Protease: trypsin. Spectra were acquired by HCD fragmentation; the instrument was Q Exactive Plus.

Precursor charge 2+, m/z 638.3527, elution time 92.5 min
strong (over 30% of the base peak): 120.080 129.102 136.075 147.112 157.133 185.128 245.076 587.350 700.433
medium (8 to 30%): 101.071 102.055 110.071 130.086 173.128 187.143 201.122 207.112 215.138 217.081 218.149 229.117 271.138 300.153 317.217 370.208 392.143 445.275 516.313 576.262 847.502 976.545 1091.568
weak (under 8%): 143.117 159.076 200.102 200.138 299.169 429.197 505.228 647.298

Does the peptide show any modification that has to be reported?
No modification to report.

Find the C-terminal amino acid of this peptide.
It is lysine (K).

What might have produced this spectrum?
ALDEFLAAQVAK
Estimated probability: 99%
Close rivals: none

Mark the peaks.
147.11 = y1, 218.15 = y2, 317.22 = y3, 445.28 = y4, 516.31 = y5, 587.35 = y6, 700.43 = y7, 847.50 = y8, 976.55 = y9, 1091.57 = y10, 185.13 = b2, 300.15 = b3, 429.20 = b4, 576.26 = b5, 129.10 = y1-H2O, 130.09 = y1-NH3, 200.14 = y2-H2O, 201.12 = y2-NH3, 157.13 = a2, 200.10 = AQ internal, 217.08 = DE-CO internal, 229.12 = LD internal, 245.08 = DE internal, 271.14 = AAQ internal, 299.17 = AQV internal, 370.21 = AAQV internal, 392.14 = DEF internal, 505.23 = LDEF internal, 101.07 = Q immonium, 102.06 = E immonium, 120.08 = F immonium

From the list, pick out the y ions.
y1, y2, y3, y4, y5, y6, y7, y8, y9 and y10.